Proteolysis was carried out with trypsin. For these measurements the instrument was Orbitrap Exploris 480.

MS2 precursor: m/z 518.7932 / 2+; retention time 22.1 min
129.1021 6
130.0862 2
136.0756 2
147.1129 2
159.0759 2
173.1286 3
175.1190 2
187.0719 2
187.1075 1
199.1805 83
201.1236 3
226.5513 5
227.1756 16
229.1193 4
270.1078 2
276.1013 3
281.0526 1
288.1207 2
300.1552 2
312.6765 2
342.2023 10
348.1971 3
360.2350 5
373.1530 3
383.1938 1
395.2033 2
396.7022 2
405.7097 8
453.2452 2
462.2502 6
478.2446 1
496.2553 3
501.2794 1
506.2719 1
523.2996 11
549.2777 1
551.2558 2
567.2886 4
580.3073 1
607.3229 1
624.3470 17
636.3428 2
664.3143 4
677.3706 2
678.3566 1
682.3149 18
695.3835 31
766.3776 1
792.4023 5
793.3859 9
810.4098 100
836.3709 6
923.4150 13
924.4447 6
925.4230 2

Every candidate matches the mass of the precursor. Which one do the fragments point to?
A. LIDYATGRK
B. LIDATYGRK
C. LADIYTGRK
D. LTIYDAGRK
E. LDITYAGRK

B, peptide LIDATYGRK.

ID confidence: 0.99
Peak annotations: y1 147.1129; y3 360.2350; y4 523.2996; y5 624.3470; y5^2 312.6765; y6 695.3835; y6^2 348.1971; y7 810.4098; y7^2 405.7097; y8^2 462.2502; b2 227.1756; b3 342.2023; y1-H2O 129.1021; y1-NH3 130.0862; y4-NH3 506.2719; y5-NH3 607.3229; y6-H2O 677.3706; y6-NH3 678.3566; y7-H2O 792.4023; y7-NH3 793.3859; y7-H2O^2 396.7022; y8-H2O^2 453.2452; a2 199.1805; int(DA-CO) 159.0759; int(DA) 187.0719; int(ID-CO) 201.1236; int(ID) 229.1193; int(DAT-H2O) 270.1078; int(DAT) 288.1207; int(IDA) 300.1552; int(TYGR) 478.2446; immonium Y 136.0756